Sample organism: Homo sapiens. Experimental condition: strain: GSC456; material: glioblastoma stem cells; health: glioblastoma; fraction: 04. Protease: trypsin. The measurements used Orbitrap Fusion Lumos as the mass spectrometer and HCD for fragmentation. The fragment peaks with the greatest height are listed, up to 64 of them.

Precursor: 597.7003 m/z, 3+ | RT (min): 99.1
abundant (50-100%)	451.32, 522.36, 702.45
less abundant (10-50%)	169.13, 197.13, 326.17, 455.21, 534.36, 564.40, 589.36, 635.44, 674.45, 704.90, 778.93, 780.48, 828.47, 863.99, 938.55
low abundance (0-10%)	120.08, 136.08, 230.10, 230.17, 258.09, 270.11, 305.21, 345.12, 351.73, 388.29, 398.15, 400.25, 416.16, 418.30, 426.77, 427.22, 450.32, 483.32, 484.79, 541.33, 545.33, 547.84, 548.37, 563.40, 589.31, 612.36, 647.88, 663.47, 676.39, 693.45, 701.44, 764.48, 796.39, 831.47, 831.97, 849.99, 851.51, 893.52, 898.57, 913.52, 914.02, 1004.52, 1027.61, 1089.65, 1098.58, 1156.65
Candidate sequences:
- (+304.21)-INGIPVEELAK(+304.21) (confidence 0.99)
PTMs: a TMTpro tag on the N-terminus and a TMTpro tag on K11
Chemical formula: C69[13C]14H141N15[15N]4O23
Monoisotopic mass: 1790.0799 Da
Share of listed intensity explained: 56%
Backbone bonds with an ion: 8 of 10
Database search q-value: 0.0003
Protein's organism: Homo sapiens
Precursor neutral mass: 1790.079 Da
Marked peaks: internal-PV-CO (169.13); internal-PV (197.13); intact tag (305.21); internal-PVE (326.17); b1 (418.30); y1 (451.32); internal-PVEE (455.21); y2 (522.36); y7++ (545.33); b3 (589.36); y3 (635.44); a4 (674.45); b4 (702.45); y4 (764.48); y5 (893.52); b6 (898.57); b7 (1027.61); y7 (1089.65); b8 (1156.65)